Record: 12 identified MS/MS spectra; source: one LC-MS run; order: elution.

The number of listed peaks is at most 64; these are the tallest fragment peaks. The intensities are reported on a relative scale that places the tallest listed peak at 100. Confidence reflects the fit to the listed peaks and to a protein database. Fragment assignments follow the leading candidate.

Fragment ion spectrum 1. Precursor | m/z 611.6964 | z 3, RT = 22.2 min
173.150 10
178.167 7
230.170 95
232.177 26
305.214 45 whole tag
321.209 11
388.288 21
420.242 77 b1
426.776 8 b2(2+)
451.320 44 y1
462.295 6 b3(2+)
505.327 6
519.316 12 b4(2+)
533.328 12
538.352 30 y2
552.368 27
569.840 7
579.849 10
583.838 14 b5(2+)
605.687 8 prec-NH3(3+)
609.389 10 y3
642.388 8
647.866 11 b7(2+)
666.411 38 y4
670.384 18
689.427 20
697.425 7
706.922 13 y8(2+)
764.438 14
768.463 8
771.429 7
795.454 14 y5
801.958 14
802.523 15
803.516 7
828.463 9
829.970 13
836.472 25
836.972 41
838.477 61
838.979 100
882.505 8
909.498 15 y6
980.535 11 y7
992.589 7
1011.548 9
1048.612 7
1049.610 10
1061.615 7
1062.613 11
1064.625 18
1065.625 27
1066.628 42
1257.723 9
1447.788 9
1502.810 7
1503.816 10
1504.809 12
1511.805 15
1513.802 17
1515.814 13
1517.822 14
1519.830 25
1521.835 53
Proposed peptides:
1. [TMTpro]-DK[TMTpro]ANEGASK[TMTpro] selected as M+1 - near certain, 99%
Mods: a TMTpro tag on the N-terminus, a TMTpro tag on K2 and a TMTpro tag on K9 | Measured neutral mass: 1832.067 Da (M+1 peak) | Order not fixed by the main ion series: none

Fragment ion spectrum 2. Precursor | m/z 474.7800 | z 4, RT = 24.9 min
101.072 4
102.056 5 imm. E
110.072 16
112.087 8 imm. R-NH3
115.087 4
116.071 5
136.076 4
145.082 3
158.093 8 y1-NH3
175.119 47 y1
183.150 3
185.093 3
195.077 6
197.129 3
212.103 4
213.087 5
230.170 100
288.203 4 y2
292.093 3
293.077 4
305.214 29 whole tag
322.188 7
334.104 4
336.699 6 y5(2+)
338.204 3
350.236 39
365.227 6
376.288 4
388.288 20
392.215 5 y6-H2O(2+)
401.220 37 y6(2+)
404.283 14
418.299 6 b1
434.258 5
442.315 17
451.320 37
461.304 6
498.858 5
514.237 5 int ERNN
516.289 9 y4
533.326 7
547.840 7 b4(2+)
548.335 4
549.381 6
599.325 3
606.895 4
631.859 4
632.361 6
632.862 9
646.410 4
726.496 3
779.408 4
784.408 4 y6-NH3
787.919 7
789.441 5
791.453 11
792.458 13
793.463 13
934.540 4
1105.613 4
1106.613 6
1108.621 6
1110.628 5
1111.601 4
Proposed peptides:
1. [TMTpro]-IK[TMTpro]EDERNNIR selected as M+1 - near certain, 99%
Mods: a TMTpro tag on the N-terminus and a TMTpro tag on K2 | Measured neutral mass: 1895.091 Da (M+1 peak) | Order not fixed by the main ion series: K2-D4

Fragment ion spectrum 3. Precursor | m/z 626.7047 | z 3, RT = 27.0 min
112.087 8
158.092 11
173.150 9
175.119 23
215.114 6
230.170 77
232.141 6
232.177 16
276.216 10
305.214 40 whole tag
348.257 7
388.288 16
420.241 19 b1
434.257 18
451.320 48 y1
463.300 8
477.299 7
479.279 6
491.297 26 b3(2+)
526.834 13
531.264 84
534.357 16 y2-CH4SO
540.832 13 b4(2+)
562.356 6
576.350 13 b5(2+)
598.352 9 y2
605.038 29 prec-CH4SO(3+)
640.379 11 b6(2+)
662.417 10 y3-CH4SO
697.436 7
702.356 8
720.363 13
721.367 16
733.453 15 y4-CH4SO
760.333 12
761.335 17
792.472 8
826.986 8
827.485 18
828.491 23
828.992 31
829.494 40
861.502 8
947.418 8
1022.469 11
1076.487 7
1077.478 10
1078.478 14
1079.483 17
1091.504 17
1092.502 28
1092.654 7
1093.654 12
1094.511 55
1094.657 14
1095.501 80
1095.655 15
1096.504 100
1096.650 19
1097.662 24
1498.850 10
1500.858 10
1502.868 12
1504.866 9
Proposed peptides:
1. [TMTpro]-DK[TMTpro]EVAQM[Oxidation]K[TMTpro] selected as M+1 - very likely, 85%
Mods: a TMTpro tag on the N-terminus, a TMTpro tag on K2, oxidation on M7 and a TMTpro tag on K8 | Measured neutral mass: 1877.092 Da (M+1 peak) | Order not fixed by the main ion series: K2-E3

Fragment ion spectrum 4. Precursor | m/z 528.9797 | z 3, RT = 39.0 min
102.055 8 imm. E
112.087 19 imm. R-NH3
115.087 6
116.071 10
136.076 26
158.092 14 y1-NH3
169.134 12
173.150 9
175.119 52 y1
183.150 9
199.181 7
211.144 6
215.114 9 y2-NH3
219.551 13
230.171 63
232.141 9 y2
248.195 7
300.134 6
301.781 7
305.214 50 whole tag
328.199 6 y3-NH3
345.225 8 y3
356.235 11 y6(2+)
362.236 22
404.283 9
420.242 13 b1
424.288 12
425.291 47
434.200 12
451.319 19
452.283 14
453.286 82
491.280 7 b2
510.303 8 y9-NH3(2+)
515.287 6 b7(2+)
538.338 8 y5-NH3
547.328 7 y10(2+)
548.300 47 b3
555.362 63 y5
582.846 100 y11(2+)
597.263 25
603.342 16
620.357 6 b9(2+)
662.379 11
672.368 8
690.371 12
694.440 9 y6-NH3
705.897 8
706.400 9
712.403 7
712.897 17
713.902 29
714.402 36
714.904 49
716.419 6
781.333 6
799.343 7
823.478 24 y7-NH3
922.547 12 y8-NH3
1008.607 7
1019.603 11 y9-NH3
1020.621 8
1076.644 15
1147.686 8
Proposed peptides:
1. [TMTpro]-DAGPVERPILGR selected as M+1 - near certain, 99%
Mods: a TMTpro tag on the N-terminus | Protein: Obg-like ATPase 1 (YchF1, Q9SA73) | Measured neutral mass: 1583.917 Da (M+1 peak) | Order not fixed by the main ion series: P4-E6, P8-I9

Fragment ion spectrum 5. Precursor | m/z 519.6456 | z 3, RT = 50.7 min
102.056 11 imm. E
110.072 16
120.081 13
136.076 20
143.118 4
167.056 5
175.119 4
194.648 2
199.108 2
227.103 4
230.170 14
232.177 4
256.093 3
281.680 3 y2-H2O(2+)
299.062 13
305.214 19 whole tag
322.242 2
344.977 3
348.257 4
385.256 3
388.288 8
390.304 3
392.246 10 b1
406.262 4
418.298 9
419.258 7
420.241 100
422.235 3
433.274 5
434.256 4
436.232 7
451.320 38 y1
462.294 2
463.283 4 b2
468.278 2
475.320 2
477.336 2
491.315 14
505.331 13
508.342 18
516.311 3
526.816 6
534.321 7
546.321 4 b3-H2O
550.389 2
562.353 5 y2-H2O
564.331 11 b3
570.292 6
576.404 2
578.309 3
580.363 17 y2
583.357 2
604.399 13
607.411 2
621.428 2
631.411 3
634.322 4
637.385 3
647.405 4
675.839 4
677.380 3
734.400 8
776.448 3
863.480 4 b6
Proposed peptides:
1. [TMTpro]-SATIEGIEK[TMTpro] selected as M+1 - near certain, 99%
Mods: a TMTpro tag on the N-terminus and a TMTpro tag on K9 | Measured neutral mass: 1555.915 Da (M+1 peak) | Order not fixed by the main ion series: I4-G6

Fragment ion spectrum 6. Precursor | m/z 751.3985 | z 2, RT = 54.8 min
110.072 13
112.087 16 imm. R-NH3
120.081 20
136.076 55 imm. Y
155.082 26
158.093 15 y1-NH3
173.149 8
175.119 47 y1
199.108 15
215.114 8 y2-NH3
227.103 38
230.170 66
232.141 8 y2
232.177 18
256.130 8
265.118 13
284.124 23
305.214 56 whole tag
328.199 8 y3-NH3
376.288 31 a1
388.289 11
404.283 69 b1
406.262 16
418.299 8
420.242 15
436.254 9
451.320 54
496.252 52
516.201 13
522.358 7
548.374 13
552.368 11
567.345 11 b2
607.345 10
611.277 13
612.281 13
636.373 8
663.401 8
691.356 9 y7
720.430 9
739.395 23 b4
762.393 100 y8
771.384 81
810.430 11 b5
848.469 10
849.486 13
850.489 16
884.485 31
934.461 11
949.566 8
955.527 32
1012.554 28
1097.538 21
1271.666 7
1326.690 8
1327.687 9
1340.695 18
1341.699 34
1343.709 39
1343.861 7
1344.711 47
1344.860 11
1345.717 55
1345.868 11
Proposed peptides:
1. [TMTpro]-VYGDAAGSMLGR selected as M+1 - near certain, 99%
Mods: a TMTpro tag on the N-terminus | Measured neutral mass: 1500.782 Da (M+1 peak) | Order not fixed by the main ion series: G3-D4, A6-L10

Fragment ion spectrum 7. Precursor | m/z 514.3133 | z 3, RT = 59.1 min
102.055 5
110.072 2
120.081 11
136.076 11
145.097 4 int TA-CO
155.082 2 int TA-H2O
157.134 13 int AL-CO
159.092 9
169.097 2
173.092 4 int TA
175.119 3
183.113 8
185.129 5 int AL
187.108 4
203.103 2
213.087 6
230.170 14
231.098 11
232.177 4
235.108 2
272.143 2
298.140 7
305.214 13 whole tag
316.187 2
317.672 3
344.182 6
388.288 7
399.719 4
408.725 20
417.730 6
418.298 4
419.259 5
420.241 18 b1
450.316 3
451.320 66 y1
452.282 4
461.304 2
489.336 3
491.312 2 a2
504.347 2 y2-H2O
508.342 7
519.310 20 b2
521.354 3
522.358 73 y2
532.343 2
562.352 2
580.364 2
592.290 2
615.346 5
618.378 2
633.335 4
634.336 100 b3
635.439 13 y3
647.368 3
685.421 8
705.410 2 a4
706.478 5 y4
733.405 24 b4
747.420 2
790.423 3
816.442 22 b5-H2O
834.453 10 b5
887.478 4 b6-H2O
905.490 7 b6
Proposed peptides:
1. [TMTpro]-DVDVTALAK[TMTpro] selected as M+1 - near certain, 99%
Mods: a TMTpro tag on the N-terminus and a TMTpro tag on K9 | Measured neutral mass: 1539.918 Da (M+1 peak) | Order not fixed by the main ion series: none

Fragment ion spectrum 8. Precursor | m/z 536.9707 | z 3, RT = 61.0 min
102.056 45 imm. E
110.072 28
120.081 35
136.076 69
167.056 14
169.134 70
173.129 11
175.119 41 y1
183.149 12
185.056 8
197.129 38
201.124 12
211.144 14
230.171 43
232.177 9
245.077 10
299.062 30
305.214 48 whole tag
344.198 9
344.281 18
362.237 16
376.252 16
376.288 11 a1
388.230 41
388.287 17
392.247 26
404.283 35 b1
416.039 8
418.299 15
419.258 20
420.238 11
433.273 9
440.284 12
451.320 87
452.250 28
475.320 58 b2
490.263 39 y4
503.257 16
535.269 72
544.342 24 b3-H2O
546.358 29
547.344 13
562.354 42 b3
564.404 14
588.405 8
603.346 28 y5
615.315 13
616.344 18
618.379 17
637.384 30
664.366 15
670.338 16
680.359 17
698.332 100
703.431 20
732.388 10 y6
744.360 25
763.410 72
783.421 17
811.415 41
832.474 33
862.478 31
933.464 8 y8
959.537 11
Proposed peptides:
1. [TMTpro]-VASLSNELSVER selected as M+1 - near certain, 99%
Mods: a TMTpro tag on the N-terminus | Measured neutral mass: 1607.890 Da (M+1 peak) | Order not fixed by the main ion series: S5-N6, S9-E11

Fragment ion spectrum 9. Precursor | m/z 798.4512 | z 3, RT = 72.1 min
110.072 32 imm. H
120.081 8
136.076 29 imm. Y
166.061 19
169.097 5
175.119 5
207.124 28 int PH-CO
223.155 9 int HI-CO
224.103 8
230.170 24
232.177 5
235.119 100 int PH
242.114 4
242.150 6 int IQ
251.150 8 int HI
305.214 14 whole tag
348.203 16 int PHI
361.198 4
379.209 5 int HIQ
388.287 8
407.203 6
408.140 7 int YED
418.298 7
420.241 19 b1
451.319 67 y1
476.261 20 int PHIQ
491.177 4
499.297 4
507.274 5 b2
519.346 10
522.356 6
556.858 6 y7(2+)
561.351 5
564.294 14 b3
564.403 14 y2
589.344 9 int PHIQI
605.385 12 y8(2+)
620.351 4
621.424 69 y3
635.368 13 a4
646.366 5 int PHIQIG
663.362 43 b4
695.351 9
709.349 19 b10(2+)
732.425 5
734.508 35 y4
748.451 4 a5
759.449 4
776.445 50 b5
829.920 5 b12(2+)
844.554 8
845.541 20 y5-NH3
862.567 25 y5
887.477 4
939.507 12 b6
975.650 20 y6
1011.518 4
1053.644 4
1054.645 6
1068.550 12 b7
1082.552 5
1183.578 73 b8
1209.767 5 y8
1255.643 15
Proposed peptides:
1. [TMTpro]-DSGVLYEDPHIQIGIK[TMTpro] selected as M+1 - near certain, 99%
Mods: a TMTpro tag on the N-terminus and a TMTpro tag on K16 | Measured neutral mass: 2392.332 Da (M+1 peak) | Order not fixed by the main ion series: none

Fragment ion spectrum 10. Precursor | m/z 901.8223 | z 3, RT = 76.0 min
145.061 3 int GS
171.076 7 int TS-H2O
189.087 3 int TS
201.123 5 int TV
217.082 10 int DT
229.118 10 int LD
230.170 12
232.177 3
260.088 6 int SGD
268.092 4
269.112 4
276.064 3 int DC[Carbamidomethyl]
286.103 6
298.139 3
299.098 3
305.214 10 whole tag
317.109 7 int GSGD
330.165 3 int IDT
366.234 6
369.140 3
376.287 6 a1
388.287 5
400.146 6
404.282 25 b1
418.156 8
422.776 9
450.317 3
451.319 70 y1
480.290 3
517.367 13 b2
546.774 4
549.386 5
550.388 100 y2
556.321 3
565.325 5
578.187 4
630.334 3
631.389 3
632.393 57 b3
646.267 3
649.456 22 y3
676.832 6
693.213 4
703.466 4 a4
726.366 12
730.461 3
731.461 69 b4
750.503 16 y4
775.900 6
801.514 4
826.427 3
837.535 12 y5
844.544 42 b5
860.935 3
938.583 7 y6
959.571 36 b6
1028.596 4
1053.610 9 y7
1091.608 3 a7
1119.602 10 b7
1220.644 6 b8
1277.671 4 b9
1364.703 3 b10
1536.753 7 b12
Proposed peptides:
1. [TMTpro]-VLDVIDC[Carbamidomethyl]TGSGDIDTSTVVK[TMTpro] selected as M+1 - near certain, 99%
Mods: a TMTpro tag on the N-terminus, carbamidomethylation on C7 and a TMTpro tag on K20 | Measured neutral mass: 2702.445 Da (M+1 peak) | Order not fixed by the main ion series: G11-D12

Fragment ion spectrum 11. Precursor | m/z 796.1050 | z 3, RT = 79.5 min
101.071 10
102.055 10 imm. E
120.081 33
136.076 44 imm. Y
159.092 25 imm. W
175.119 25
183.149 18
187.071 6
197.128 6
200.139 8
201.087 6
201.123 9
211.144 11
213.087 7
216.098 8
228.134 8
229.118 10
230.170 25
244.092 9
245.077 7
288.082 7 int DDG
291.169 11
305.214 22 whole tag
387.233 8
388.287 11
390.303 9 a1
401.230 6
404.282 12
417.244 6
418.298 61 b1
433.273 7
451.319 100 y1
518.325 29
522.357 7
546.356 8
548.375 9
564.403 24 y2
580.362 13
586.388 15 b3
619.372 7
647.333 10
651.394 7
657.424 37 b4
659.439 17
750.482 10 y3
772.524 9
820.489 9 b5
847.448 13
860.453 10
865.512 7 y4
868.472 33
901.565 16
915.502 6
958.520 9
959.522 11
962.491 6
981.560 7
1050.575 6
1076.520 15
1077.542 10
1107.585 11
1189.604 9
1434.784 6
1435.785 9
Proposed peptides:
1. [TMTpro]-LPAAYDDGVEALDWIK[TMTpro] selected as M+2 - near certain, 99%
Mods: a TMTpro tag on the N-terminus and a TMTpro tag on K16 | Measured neutral mass: 2385.293 Da (M+2 peak) | Order not fixed by the main ion series: P2-A3, D6-L12

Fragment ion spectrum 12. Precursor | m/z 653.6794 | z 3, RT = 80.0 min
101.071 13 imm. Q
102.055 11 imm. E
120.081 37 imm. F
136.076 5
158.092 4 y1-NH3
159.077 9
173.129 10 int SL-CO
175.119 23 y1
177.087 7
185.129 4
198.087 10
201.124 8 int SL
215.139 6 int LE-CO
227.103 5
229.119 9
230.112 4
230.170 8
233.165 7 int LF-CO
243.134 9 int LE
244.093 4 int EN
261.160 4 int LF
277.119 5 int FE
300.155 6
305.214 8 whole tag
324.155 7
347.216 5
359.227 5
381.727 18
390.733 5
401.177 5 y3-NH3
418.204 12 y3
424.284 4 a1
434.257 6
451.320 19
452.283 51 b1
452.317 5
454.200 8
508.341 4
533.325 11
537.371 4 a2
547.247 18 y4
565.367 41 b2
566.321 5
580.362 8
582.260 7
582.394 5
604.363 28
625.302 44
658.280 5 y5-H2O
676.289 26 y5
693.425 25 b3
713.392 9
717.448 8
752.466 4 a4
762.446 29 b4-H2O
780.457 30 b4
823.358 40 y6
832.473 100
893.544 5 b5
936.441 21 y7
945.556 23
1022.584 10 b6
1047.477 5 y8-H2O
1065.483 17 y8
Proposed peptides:
1. [TMTpro]-FLQSLELFEENER selected as M+1 - near certain, 99%
Mods: a TMTpro tag on the N-terminus | Measured neutral mass: 1958.016 Da (M+1 peak) | Order not fixed by the main ion series: N11-E12

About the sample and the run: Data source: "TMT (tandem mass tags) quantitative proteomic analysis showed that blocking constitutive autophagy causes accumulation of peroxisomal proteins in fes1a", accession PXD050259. The sample originates from Arabidopsis thaliana. Nine-day-old seedlings were lysed in SDT buffer, digested with trypsin by FASP, and 100 µg peptides per sample were TMT-labelled. The pooled peptides were fractionated and analysed by LC-MS/MS on a Q Exactive HF. The proteins were cleaved with trypsin. Instrument: Q Exactive HF; fragmentation: HCD.